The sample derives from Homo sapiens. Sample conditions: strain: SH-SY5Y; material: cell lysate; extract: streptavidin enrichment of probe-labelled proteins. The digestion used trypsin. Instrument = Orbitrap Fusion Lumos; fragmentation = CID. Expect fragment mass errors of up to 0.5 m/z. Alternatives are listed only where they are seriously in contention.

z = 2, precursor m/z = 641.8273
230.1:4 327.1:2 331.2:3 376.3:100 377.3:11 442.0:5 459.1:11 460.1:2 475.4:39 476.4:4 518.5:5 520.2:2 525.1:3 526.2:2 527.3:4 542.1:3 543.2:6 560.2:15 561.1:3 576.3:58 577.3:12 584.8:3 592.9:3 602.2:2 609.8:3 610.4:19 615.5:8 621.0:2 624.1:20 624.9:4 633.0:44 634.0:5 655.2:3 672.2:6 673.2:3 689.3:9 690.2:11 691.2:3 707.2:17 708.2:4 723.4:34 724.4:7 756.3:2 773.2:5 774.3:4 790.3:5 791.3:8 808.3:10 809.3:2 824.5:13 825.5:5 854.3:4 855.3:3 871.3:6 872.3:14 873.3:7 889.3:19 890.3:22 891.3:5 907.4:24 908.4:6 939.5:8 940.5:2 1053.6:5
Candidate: NDNDTFTVK[TMT6plex], 0.99
Monoisotopic mass: 1281.6404 Da | Mass error: -0.3 ppm | Matched intensity: 80% | Cleavages seen: 8 of 8 | Neutral mass: 1281.640 Da
Labelled peaks: 376.3 is y1; 576.3 is y3; 633.0 is precursor-H2O++; 475.4 is y2; 723.4 is y4; 907.4 is b8; 890.3 is b8-NH3; 889.3 is b8-H2O; 707.2 is b6; 560.2 is b5; 824.5 is y5; 577.3 is y3 isotope; 459.1 is b4; 690.2 is b6-NH3; 377.3 is y1 isotope; 808.3 is b7; 689.3 is b6-H2O; 791.3 is b7-NH3; 939.5 is y6; 724.4 is y4 isotope; 543.2 is b5-NH3; 908.4 is b8 isotope; 790.3 is b7-H2O; 825.5 is y5 isotope; 1053.6 is y7; 891.3 is b8-NH3 isotope; 442.0 is b4-NH3; 527.3 is y7++; 230.1 is b2; 476.4 is y2 isotope; 708.2 is b6 isotope; 561.1 is b5 isotope; 691.2 is b6-NH3 isotope; 542.1 is b5-H2O; 584.8 is y8++; 940.5 is y6 isotope; 460.1 is b4 isotope; 809.3 is b7 isotope; 327.1 is b3-NH3